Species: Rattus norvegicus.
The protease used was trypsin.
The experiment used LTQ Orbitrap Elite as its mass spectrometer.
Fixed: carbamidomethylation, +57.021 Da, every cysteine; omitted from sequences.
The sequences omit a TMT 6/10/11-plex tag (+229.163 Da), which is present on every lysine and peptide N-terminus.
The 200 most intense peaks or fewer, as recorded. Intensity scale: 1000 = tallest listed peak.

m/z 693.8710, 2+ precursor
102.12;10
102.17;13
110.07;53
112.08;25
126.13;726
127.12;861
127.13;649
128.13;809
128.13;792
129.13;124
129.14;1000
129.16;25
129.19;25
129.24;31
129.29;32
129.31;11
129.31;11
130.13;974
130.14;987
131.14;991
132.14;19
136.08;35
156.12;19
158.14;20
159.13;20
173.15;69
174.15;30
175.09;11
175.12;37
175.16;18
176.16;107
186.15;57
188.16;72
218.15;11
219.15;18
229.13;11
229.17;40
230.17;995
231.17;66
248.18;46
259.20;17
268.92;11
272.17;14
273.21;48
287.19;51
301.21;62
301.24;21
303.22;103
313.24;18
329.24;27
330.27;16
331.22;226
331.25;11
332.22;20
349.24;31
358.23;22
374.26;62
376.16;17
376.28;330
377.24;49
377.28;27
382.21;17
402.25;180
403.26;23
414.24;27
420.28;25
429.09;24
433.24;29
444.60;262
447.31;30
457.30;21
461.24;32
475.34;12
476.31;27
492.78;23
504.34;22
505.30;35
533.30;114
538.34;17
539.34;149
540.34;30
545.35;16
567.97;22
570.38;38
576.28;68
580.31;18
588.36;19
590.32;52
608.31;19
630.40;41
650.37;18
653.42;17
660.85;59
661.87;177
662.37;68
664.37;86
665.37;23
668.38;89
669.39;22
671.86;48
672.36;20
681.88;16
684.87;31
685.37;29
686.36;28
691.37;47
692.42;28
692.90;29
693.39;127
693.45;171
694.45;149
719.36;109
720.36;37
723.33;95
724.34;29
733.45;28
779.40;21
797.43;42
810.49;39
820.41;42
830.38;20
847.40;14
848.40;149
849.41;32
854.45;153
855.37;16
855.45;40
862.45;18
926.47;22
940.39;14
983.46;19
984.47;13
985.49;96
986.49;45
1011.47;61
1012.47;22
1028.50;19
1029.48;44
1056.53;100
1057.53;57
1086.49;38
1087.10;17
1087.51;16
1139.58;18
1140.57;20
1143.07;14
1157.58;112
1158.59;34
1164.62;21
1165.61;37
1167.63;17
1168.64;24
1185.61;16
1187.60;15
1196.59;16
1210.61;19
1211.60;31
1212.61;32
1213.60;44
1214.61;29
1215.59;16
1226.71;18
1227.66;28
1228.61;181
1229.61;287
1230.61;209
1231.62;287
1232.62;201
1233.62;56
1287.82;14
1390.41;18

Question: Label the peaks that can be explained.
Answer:
ion	m/z
y1	376.28
y2	539.34
y3	668.38
y4	797.43
y5	854.45
y6	985.49
y7	1056.53
b1	331.22
b2	402.25
b3	533.30
b4	590.32
b5	719.36
b6	848.40
b7	1011.47
y3-H2O	650.37
a1	303.22
a2	374.26
a3	505.30
a5	691.37
a6	820.41
p-H2O^2	684.87
immonium Y	136.08
whole tag	230.17
reporter	126.13
reporter	127.12
reporter	127.13
reporter	128.13
reporter	128.13
reporter	129.13
reporter	129.14
reporter	130.13
reporter	130.14
reporter	131.14
reporter+i	132.14
whole tag+i	231.17
b1+i	332.22
y1+i	377.28
b2+i	403.26
y2+i	540.34
y3+i	669.39
p-H2O^2+i	685.37
b5+i	720.36
b6+i	849.41
y5+i	855.45
y6+i	986.49
b7+i	1012.47
y7+i	1057.53

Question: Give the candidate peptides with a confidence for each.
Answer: TAMGEEYK 99%

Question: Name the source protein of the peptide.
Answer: Tryptophan--tRNA ligase, cytoplasmic (Wars1, Q6P7B0), residues 56 to 63 (other genes whose proteins hold it: 1).